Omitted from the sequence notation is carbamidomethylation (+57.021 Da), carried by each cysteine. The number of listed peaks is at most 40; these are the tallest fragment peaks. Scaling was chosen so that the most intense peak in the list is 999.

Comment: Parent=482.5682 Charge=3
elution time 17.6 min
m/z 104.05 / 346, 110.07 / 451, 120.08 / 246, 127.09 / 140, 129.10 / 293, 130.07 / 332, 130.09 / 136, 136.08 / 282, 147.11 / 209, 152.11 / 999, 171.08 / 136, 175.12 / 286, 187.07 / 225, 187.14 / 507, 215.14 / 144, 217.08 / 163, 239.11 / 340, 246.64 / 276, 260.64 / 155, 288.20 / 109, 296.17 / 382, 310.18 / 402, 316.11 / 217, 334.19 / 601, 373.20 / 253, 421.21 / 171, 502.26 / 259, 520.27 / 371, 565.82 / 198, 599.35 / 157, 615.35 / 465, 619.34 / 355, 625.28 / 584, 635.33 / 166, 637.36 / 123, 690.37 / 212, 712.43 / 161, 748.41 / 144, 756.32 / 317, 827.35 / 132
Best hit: HK[Crotonyl]WVAMGEEYK
Conf.: 99%
Elemental formula: C67H96N16O18S
Precursor error: +1.3 ppm
Share of listed intensity explained: 49%
Backbone bonds with an ion: 7 of 10
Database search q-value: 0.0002
Protein match: Pyruvate formate-lyase 1-activating enzyme (pflA, P0A9N6)
Position in protein: 208-218
Taxon: Escherichia coli
Peak identities:
m/z 104.05 / 346 [imm. M], 110.07 / 451 [imm. H], 120.08 / 246 [none], 127.09 / 140 [none], 129.10 / 293 [y1-18], 130.07 / 332 [none], 130.09 / 136 [y1-17], 136.08 / 282 [imm. Y], 147.11 / 209 [y1], 152.11 / 999 [none], 171.08 / 136 [none], 175.12 / 286 [none], 187.07 / 225 [int GE], 187.14 / 507 [none], 215.14 / 144 [none], 217.08 / 163 [none], 239.11 / 340 [none], 246.64 / 276 [none], 260.64 / 155 [b3^2], 288.20 / 109 [none], 296.17 / 382 [none], 310.18 / 402 [y2], 316.11 / 217 [int GEE], 334.19 / 601 [b2], 373.20 / 253 [none], 421.21 / 171 [y3-18], 502.26 / 259 [b3-18], 520.27 / 371 [b3], 565.82 / 198 [none], 599.35 / 157 [none], 615.35 / 465 [none], 619.34 / 355 [b4], 625.28 / 584 [y5], 635.33 / 166 [none], 637.36 / 123 [none], 690.37 / 212 [b5], 712.43 / 161 [none], 748.41 / 144 [none], 756.32 / 317 [y6], 827.35 / 132 [none]

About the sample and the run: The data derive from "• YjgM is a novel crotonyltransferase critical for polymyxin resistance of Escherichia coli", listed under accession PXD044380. The analysed material came from Escherichia coli. The sample: material: whole-cell protein; genotype: wild type; extract: crotonyl-lysine peptide enrichment. Proteolytic enzyme: trypsin. Tandem mass spectra were obtained on Q Exactive by means of HCD fragmentation.